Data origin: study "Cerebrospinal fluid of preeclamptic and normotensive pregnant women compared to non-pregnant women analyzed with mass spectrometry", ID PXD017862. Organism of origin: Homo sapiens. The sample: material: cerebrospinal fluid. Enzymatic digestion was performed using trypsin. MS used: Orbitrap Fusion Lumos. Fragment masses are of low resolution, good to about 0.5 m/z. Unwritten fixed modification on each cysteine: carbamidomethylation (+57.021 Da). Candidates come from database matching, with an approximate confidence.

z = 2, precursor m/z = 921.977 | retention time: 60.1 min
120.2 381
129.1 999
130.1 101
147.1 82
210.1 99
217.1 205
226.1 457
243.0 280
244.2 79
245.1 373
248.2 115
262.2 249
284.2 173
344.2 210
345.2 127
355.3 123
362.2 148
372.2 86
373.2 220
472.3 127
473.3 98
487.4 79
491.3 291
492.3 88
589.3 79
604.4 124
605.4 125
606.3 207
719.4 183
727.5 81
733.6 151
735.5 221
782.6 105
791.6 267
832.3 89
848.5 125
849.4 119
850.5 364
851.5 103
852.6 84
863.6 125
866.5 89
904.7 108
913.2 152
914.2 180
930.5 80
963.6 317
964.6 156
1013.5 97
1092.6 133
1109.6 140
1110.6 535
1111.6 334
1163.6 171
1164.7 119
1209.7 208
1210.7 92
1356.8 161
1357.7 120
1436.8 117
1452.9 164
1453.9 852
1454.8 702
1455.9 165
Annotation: y1 (147.1), y3 (362.2), y4 (491.3), y5 (606.3), b9 (930.5), y1-H2O (129.1), y2-NH3 (217.1), y3-H2O (344.2), y5-NH3 (589.3), y13-H2O (1436.8), b3-NH3 (372.2), b7-NH3 (727.5), imm(F) (120.2), y4 isotope (492.3)
Best match: KLFAGINSVCFDEKSK
Reliability: 0.80
Not ruled out: another sequence or form, 0.20